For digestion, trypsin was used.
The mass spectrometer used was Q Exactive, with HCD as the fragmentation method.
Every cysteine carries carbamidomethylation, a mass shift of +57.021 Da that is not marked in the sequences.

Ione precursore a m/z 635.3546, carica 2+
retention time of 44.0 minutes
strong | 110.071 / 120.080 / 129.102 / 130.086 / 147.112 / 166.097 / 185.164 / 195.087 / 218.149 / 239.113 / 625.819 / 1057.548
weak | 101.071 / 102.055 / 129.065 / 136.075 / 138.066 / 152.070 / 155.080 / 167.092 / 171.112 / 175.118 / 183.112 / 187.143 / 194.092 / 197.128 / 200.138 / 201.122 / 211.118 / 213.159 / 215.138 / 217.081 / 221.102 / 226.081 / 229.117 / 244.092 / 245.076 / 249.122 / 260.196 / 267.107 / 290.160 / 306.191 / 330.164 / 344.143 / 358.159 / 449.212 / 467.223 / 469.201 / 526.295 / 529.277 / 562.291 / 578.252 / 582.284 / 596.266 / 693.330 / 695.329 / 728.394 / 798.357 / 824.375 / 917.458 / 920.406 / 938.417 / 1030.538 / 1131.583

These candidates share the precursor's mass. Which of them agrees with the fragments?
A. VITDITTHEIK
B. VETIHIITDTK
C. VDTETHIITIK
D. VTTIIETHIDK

Chosen: A (VITDITTHEIK).

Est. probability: 99%
Marked peaks:
* 102.055 = imm(E)
* 110.071 = imm(H)
* 129.102 = y1-H2O
* 130.086 = y1-NH3
* 147.112 = y1
* 185.164 = a2
* 213.159 = b2
* 260.196 = y2
* 330.164 = int(ITD)
* 469.201 = int(TTHE)
* 526.295 = y4
* 529.277 = y9++
* 728.394 = y6
* 1057.548 = y9